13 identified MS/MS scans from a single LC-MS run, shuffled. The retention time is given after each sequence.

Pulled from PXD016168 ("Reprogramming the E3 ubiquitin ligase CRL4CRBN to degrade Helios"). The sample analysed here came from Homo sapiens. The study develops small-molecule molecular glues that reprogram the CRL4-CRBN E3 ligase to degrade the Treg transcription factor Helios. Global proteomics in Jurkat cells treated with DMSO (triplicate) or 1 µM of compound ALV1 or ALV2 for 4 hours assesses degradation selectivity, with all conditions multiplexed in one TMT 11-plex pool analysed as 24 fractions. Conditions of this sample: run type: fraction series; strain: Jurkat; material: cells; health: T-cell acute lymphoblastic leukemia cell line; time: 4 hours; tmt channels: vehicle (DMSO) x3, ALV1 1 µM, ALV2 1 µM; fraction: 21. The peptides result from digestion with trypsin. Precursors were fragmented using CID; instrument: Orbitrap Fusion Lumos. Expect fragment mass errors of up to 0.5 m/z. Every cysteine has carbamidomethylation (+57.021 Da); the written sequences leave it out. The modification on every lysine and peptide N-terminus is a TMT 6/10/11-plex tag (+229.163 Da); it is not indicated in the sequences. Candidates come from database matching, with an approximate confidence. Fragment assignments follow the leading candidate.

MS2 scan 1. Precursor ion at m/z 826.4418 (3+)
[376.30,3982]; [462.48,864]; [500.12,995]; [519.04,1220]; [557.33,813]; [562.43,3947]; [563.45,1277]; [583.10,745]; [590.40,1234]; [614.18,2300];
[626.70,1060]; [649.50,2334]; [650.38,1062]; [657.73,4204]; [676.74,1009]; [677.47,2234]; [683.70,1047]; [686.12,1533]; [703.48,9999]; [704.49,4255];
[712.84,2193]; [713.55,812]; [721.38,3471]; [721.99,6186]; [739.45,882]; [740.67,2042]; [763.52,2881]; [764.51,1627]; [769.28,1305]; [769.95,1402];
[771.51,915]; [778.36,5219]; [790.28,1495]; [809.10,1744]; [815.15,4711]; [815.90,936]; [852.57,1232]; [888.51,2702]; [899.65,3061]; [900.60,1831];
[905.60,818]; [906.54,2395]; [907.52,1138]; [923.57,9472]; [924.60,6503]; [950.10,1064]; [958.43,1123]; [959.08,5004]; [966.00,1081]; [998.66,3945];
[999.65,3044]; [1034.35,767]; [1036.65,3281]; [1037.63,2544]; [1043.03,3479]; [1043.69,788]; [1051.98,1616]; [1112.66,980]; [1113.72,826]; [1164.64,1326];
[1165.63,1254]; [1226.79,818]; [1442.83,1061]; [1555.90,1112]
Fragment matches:
y1 376.30
y2 562.43
y3 649.50
y4 763.52
y5 923.57
y5^2+ 462.48
y6 1036.65
y6^2+ 519.04
y8 1164.64
y8^2+ 583.10
y9^2+ 626.70
y10^2+ 683.70
y11^2+ 740.67
y12^2+ 790.28
b3 590.40
b4 703.48
b6 899.65
b7 998.66
b8 1112.66
b9 1226.79
b9^2+ 614.18
b10^2+ 657.73
b11^2+ 686.12
b12^2+ 721.38
b13^2+ 778.36
b16^2+ 958.43
y2 isotope 563.45
y3 isotope 650.38
b4 isotope 704.49
y4 isotope 764.51
b6 isotope 900.60
y5 isotope 924.60
b7 isotope 999.65
y6 isotope 1037.63
b8 isotope 1113.72
Assignment: CSLLPVVNNSGAICNSWK
Est. probability: 0.99
Recorded at 180.2 min

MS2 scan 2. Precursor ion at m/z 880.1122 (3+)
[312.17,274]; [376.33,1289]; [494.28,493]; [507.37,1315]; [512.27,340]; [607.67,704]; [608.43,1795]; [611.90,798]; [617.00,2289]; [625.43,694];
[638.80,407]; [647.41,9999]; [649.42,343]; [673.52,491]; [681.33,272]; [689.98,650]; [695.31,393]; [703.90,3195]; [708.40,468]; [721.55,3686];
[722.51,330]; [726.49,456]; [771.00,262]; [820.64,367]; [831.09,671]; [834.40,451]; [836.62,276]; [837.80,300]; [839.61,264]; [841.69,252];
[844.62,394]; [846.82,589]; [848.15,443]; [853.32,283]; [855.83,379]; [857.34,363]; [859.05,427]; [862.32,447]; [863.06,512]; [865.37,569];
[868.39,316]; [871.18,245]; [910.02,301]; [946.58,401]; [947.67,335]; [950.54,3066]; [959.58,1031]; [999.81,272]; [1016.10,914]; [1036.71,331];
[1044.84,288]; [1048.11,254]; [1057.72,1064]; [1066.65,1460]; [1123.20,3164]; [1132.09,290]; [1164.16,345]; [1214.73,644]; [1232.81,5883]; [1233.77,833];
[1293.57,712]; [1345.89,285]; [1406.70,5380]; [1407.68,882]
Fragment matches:
y1 376.33
y2 507.37
y3 608.43
y4 721.55
y5 820.64
y7 1036.71
y9 1232.81
y9^2+ 617.00
y10 1345.89
y10^2+ 673.52
b3 649.42
b5 834.40
b9 1293.57
b9^2+ 647.41
b10 1406.70
b10^2+ 703.90
b14^2+ 910.02
b15^2+ 959.58
b16^2+ 1016.10
b17^2+ 1066.65
b18^2+ 1132.09
y9-H2O 1214.73
b15-H2O^2+ 950.54
b17-H2O^2+ 1057.72
b18-H2O^2+ 1123.20
y4 isotope 722.51
y9 isotope 1233.77
b10 isotope 1407.68
Assignment: CCVGQCNNAIPVDTVLTMK
Est. probability: 0.99
Recorded at 167.7 min

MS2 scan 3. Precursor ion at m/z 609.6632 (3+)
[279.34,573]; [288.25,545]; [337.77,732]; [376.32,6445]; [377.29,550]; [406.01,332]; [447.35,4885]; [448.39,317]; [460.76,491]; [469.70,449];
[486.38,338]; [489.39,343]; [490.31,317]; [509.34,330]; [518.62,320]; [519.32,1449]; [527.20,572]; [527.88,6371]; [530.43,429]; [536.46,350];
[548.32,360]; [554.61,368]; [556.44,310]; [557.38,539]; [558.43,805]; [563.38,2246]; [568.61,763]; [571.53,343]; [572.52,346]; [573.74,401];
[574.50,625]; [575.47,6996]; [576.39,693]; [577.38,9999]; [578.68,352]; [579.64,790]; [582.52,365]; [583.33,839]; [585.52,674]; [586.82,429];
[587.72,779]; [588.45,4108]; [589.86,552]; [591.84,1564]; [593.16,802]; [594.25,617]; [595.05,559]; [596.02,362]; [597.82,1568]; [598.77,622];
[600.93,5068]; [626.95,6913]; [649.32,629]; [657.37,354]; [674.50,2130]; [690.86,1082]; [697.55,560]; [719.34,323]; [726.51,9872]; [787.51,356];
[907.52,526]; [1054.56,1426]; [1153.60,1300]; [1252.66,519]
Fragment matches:
y1 376.32
y2 447.35
y3 575.47
y3^2+ 288.25
y4 674.50
y4^2+ 337.77
y6^2+ 460.76
y8^2+ 589.86
b2 486.38
b3 649.32
b5 907.52
b6 1054.56
b6^2+ 527.88
b7 1153.60
b7^2+ 577.38
b8 1252.66
b8^2+ 626.95
b9^2+ 690.86
b10^2+ 726.51
y3-H2O 557.38
y3-NH3 558.43
y1 isotope 377.29
y2 isotope 448.39
y3 isotope 576.39
Assignment: QQYEEM(+15.99)VVQAK
Est. probability: 0.99
Recorded at 58.4 min

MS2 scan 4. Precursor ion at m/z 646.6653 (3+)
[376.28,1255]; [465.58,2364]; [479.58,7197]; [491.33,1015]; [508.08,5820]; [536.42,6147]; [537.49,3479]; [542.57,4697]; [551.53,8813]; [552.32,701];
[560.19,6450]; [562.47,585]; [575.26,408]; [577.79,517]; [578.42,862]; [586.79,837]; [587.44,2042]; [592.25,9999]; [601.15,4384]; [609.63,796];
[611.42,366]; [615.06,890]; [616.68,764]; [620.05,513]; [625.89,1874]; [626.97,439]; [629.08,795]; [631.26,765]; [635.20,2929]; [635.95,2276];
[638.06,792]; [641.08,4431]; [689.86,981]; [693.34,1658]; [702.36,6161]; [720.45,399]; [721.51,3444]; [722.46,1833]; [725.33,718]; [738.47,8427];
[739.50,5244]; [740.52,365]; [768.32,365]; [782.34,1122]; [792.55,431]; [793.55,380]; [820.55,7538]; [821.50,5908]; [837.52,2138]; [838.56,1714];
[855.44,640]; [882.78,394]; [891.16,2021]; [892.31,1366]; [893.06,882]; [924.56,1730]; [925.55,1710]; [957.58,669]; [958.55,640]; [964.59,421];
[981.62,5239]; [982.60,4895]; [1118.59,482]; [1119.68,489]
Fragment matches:
y1 376.28
y2 536.42
y4 738.47
y5 837.52
y6 924.56
y7 981.62
y7^2+ 491.33
y8 1118.59
y8^2+ 560.19
y9^2+ 609.63
b4 721.51
b5 820.55
b6 957.58
b6^2+ 479.58
b7^2+ 508.08
b8^2+ 551.53
b9^2+ 601.15
y4-H2O 720.45
y7-NH3 964.59
a5 792.55
precursor-H2O^3+ 641.08
b4 isotope 722.46
y4 isotope 739.50
Assignment: EFSQVHGSVSDCK
Est. probability: 0.99
Recorded at 39.3 min

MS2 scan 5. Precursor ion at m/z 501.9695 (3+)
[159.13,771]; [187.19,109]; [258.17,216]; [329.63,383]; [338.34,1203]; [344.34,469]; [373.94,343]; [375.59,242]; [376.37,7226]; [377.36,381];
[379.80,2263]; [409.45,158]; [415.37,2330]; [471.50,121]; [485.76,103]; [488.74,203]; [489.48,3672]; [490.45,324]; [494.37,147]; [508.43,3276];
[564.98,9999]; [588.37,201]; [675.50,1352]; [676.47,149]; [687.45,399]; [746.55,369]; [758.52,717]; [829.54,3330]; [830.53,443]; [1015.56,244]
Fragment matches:
y1 376.37
y2 489.48
y3 675.50
y3^2+ 338.34
y4 746.55
y4^2+ 373.94
b3 588.37
b4 687.45
b4^2+ 344.34
b5 758.52
b5^2+ 379.80
b6 829.54
b6^2+ 415.37
b7 1015.56
b7^2+ 508.43
b8^2+ 564.98
immonium W 159.13
y1 isotope 377.36
y2 isotope 490.45
y3 isotope 676.47
b6 isotope 830.53
Assignment: ETQVAAWLK
Est. probability: 0.99
Recorded at 133.1 min

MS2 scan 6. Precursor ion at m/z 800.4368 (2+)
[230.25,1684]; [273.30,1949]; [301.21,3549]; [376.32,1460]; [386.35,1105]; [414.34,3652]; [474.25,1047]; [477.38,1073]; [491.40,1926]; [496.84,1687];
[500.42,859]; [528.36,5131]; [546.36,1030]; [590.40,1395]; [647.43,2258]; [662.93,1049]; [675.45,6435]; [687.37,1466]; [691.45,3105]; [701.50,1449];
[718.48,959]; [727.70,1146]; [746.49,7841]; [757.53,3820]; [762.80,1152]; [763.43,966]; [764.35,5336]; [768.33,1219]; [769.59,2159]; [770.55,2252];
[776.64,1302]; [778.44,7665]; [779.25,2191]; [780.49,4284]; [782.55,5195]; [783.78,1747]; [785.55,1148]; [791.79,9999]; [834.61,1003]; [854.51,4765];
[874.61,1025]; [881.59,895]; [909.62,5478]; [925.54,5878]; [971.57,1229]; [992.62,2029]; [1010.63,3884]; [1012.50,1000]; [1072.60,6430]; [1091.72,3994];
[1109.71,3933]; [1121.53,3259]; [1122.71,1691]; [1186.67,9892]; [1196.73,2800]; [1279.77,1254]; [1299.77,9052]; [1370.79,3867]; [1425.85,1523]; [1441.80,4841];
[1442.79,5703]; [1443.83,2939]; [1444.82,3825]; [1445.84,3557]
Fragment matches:
y4 491.40
y5 590.40
y6 691.45
y7 854.51
y8 925.54
y9 1072.60
y10 1186.67
y11 1299.77
b1 301.21
b2 414.34
b3 528.36
b4 675.45
b5 746.49
b6 909.62
b7 1010.63
b8 1109.71
b9 1196.73
b11 1425.85
y4-NH3 474.25
b7-H2O 992.62
b8-H2O 1091.72
b10-H2O 1279.77
a1 273.30
a2 386.35
a3 500.42
a4 647.43
a5 718.48
a6 881.59
precursor-H2O^2+ 791.79
Assignment: ALNFAYTVSTQR
Est. probability: 0.99
Recorded at 113.2 min

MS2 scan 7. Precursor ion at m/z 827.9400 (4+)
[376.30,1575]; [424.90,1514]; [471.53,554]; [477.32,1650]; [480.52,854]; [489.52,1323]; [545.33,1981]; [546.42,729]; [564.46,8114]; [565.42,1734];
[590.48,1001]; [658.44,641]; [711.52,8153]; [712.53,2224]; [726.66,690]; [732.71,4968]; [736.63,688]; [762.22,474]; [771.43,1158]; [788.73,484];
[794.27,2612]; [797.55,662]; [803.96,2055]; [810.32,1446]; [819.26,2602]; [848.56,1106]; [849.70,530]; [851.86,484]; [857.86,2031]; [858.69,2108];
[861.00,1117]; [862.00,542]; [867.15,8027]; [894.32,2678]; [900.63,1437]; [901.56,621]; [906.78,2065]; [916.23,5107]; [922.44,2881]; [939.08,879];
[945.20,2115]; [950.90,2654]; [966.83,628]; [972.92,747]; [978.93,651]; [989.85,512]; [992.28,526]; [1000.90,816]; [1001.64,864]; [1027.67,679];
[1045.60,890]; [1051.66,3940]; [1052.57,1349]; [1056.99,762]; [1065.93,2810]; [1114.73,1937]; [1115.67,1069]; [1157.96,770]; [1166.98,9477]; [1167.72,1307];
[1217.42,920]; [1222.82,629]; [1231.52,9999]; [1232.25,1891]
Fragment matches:
y1 376.30
y2 477.32
y3 564.46
y4 711.52
y5 848.56
y5^2+ 424.90
y6^2+ 489.52
y8^2+ 590.48
y11^2+ 762.22
y12^2+ 797.55
y15^3+ 732.71
y17^3+ 803.96
y20^3+ 922.44
b3 545.33
b4 658.44
b6 900.63
b8 1114.73
b9^2+ 736.63
b10^2+ 794.27
b11^2+ 858.69
b12^2+ 894.32
b13^2+ 950.90
b15^2+ 1065.93
b17^2+ 1166.98
b18^2+ 1231.52
b19^3+ 867.15
b20^3+ 916.23
b21^3+ 945.20
b14-H2O^2+ 992.28
y3 isotope 565.42
y4 isotope 712.53
b6 isotope 901.56
b8 isotope 1115.67
Assignment: LSDLLEVDKDEALTESDEHFSTK
Est. probability: 0.99
Recorded at 177.9 min

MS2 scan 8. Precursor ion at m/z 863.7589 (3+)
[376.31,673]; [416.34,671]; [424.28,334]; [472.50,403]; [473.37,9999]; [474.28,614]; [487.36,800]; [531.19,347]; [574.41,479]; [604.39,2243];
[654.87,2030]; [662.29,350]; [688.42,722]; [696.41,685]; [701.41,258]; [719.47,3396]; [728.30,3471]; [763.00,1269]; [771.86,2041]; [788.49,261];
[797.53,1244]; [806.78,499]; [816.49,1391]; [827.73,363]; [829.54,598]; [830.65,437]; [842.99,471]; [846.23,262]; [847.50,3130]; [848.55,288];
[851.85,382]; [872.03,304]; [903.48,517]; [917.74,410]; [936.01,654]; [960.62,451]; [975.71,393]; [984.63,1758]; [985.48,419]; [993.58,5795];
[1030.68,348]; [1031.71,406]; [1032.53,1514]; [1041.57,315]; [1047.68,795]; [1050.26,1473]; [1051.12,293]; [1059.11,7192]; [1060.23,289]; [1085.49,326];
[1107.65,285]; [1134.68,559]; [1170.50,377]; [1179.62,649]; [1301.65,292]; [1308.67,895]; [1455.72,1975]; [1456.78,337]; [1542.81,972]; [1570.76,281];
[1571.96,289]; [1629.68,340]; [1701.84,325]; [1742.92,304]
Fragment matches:
y1 376.31
y2 473.37
y3 604.39
y4 719.47
y5 847.50
y5^2+ 424.28
y6 960.62
y7 1047.68
y8 1134.68
b2 416.34
b3 487.36
b4 574.41
b5 688.42
b6 816.49
b7 903.48
b8 1032.53
b9 1179.62
b10 1308.67
b10^2+ 654.87
b11 1455.72
b11^2+ 728.30
b12 1542.81
b12^2+ 771.86
b13 1629.68
b14 1742.92
b14^2+ 872.03
b15^2+ 936.01
b16^2+ 993.58
b17^2+ 1059.11
b18^2+ 1107.65
y4-H2O 701.41
y5-H2O 829.54
y7-NH3 1030.68
b12-H2O^2+ 763.00
b16-H2O^2+ 984.63
b17-H2O^2+ 1050.26
a6 788.49
y2 isotope 474.28
y5 isotope 848.55
b11 isotope 1456.78
Assignment: SVASNQSEM(+15.99)EFSSLQDMPK
Est. probability: 0.99
Recorded at 119.4 min

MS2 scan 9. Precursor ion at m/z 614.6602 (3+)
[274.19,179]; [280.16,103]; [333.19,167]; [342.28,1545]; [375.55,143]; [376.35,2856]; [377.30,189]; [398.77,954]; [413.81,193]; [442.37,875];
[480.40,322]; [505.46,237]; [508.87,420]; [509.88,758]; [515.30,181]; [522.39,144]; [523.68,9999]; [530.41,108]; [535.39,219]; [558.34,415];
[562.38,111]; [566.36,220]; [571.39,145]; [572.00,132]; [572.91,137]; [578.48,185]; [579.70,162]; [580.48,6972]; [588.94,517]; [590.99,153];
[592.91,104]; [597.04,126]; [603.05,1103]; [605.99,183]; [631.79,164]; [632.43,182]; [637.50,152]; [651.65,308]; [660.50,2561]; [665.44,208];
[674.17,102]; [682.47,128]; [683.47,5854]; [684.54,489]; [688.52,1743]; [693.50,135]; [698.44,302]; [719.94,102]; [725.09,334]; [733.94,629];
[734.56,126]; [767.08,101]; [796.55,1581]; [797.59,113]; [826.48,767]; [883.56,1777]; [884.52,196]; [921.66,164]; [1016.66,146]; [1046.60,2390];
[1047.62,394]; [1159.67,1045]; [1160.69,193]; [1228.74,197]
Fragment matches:
y1 376.35
y3 683.47
y3^2+ 342.28
y4 796.55
y4^2+ 398.77
y5^2+ 480.40
y6 1016.66
y6^2+ 508.87
b3 535.39
b4 698.44
b5 826.48
b6 883.56
b6^2+ 442.37
b7 1046.60
b7^2+ 523.68
b8 1159.67
b8^2+ 580.48
b9^2+ 660.50
b10^2+ 733.94
y2-H2O 505.46
y3-H2O 665.44
b10-H2O^2+ 725.09
y1 isotope 377.30
y3 isotope 684.54
y4 isotope 797.59
b6 isotope 884.52
b7 isotope 1047.62
b8 isotope 1160.69
Assignment: GTFYQGYLCFK
Est. probability: 0.99
Recorded at 168.7 min

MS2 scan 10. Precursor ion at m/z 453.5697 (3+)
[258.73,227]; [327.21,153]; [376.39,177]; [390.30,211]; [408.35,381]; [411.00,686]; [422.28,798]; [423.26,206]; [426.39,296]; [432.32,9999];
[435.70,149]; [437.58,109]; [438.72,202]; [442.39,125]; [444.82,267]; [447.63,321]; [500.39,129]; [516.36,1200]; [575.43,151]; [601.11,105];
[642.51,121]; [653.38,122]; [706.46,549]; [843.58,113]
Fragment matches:
y4 516.36
y4^2+ 258.73
y5 653.38
b3 575.43
b4 706.46
b5 843.58
b5^2+ 422.28
precursor-H2O^3+ 447.63
Assignment: M(+15.99)VVMHPM(+15.99)PR
Est. probability: 0.95
Recorded at 19.4 min

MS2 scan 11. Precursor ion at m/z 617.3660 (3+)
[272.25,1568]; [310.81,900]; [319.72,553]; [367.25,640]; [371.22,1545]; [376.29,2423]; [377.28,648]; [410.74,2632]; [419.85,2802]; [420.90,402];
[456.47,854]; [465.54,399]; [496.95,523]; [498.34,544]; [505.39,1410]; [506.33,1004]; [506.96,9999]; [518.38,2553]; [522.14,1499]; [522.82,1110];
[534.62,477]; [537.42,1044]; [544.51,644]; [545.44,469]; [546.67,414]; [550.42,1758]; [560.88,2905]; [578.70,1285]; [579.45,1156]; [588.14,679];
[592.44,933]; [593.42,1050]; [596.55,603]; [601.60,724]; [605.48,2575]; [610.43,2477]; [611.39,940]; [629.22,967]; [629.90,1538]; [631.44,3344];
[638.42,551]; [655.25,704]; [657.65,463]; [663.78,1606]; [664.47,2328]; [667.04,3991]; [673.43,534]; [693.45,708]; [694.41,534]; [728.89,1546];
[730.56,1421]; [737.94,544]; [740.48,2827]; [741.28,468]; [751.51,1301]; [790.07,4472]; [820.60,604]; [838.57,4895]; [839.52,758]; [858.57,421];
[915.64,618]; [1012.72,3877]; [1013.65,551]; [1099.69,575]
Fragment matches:
y2 272.25
y3 371.22
y4 518.38
y5 631.44
y6 730.56
y7 858.57
y8 915.64
y9 1012.72
y9^2+ 506.96
y10 1099.69
y10^2+ 550.42
y12^2+ 657.65
b1 367.25
b3 537.42
b4 638.42
b4^2+ 319.72
b5 751.51
b5^2+ 376.29
b6^2+ 419.85
b8^2+ 496.95
b9^2+ 560.88
b11^2+ 667.04
b12^2+ 740.48
b13^2+ 790.07
b6-H2O 820.60
b10^2+ or a4 610.43
b6 or b14^2+ 838.57
y9 isotope 1013.65
Assignment: HAVTLSPGQVLFVPR
Est. probability: 0.99
Recorded at 134.8 min

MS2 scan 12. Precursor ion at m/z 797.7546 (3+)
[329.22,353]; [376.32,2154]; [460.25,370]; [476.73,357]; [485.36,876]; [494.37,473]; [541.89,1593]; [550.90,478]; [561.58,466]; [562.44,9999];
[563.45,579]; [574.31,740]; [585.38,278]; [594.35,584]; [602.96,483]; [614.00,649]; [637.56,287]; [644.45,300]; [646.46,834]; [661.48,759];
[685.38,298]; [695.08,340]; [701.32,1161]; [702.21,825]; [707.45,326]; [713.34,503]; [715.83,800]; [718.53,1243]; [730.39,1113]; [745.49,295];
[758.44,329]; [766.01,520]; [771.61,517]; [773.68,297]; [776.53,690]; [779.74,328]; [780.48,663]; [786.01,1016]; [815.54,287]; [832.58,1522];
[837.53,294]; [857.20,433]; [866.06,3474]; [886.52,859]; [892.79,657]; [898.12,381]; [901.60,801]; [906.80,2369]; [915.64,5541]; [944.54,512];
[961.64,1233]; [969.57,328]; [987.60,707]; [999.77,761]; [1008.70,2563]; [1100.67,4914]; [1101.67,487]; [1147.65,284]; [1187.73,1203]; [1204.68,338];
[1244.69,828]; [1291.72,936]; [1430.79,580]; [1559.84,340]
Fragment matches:
y1 376.32
y2 562.44
y3 661.48
y4 718.53
y5 832.58
y6 961.64
y7 1147.65
y8 1204.68
y8^2+ 602.96
y9 1291.72
y9^2+ 646.46
b1 329.22
b5 758.44
b6 886.52
b7 987.60
b8 1100.67
b8^2+ 550.90
b9 1187.73
b10 1244.69
b11 1430.79
b11^2+ 715.83
b12 1559.84
b12^2+ 780.48
b13^2+ 837.53
b14^2+ 866.06
b15^2+ 915.64
b16^2+ 1008.70
y5-NH3 815.54
y6-NH3 944.54
b7-H2O 969.57
b8-H2O^2+ 541.89
b9-H2O^2+ 585.38
b10-H2O^2+ 614.00
b12-H2O^2+ 771.61
b15-H2O^2+ 906.80
a5 730.39
y2 isotope 563.45
b8 isotope 1101.67
Assignment: VSNNNQTISGWENGVWK
Est. probability: 0.99
Recorded at 148.2 min

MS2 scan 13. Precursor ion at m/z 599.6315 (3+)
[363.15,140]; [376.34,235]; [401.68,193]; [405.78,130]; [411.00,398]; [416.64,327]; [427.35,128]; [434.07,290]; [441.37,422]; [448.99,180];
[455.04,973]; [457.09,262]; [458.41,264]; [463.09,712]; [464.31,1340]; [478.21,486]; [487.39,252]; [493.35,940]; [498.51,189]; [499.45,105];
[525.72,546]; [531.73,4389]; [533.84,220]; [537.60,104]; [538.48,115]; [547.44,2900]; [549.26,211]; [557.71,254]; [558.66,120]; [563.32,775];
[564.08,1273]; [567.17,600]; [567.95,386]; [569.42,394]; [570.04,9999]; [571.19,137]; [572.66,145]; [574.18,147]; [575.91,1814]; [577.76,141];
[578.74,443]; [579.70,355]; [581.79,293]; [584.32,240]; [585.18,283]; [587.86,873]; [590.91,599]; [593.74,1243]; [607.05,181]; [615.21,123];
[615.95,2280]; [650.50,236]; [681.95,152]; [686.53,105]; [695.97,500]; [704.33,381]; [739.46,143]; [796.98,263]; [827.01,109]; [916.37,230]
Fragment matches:
y5 567.17
y6 704.33
y8 916.37
b8^2+ 547.44
b9^2+ 615.95
b10^2+ 695.97
b10^3+ 464.31
b11^3+ 493.35
b12^2+ 796.98
b12^3+ 531.73
b13^3+ 570.04
y5-H2O 549.26
precursor-H2O^3+ 593.74
Assignment: RPLLTAPDHCSDDA
Est. probability: 0.99
Recorded at 35.6 min